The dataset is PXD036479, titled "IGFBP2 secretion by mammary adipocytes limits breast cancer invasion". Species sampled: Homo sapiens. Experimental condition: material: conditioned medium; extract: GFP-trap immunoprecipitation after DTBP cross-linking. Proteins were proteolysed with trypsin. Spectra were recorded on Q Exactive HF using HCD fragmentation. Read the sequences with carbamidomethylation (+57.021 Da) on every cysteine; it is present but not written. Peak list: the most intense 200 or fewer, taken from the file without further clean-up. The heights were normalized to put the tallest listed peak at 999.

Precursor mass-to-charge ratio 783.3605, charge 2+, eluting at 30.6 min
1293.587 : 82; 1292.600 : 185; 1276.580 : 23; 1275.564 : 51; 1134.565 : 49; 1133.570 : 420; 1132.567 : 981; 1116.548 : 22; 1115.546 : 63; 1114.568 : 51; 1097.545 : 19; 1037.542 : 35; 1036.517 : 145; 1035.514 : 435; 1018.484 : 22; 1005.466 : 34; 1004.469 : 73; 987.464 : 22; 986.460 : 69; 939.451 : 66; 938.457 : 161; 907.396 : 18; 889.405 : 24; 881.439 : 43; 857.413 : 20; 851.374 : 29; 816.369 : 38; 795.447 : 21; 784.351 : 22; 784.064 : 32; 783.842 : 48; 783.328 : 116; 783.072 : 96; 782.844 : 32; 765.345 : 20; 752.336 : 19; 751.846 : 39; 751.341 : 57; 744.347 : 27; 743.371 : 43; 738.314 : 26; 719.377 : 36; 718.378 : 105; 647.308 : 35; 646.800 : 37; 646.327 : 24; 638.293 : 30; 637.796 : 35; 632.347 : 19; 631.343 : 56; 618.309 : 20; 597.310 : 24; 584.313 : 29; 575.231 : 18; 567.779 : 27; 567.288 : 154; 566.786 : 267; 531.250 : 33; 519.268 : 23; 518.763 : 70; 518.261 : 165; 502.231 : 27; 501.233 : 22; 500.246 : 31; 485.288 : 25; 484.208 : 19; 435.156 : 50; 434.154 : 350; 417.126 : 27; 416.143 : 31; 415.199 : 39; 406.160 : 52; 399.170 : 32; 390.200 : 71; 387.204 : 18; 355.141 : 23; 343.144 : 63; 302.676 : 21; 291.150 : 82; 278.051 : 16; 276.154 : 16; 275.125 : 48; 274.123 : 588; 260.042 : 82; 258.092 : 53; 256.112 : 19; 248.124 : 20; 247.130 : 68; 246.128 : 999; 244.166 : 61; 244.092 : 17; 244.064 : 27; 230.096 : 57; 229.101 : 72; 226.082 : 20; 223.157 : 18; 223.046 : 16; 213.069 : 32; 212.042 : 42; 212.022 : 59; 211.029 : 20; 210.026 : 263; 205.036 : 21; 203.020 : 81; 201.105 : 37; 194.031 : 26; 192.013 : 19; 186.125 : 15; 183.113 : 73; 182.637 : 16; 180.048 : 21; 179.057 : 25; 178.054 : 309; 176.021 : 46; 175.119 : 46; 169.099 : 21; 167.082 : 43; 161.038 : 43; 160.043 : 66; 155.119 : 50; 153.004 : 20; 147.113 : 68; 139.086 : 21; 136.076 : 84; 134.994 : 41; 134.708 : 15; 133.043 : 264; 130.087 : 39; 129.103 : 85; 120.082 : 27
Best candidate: CICPPGYSLQNEK
Confidence: secure, 99%
Runners-up: none
PTMs: only the fixed ones
Error: +3.2 ppm
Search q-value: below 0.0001
Species: Homo sapiens
Neutral mass: 1564.706 Da
Fragment assignments: y1-H2O (129.103); y1-NH3 (130.087); a1 (133.043); Imm-Y (136.076); y1 (147.113); internal NE-H2O (226.082); internal CP-CO (230.096); internal NE (244.092); a2 (246.128); a2+i (247.130); b2-H2O (256.112); internal CP (258.092); b2 (274.123); b2+i (275.125); y2 (276.154); y3 (390.200); a3 (406.160); internal PPGY (415.199); b3-H2O (416.143); b3 (434.154); b3+i (435.156); y4-H2O (500.246); y4-NH3 (501.233); internal PPGYS (502.231); y4 (518.261); y4+i (519.268); y10^2 (566.786); y10^2+i (567.288); y5 (631.343); y5+i (632.347); y11-H2O^2 (637.796); y11-H2O^2+i (638.293); y11^2 (646.800); y11^2+i (647.308); y6 (718.378); y6+i (719.377); y7 (881.439); y8 (938.457); y9-NH3 (1018.484); y9 (1035.514); y9+i (1036.517); y10-NH3 (1115.546); y10-NH3+i (1116.548); y10 (1132.567); y10+i (1133.570); y10+2i (1134.565); y11-NH3 (1275.564); y11 (1292.600)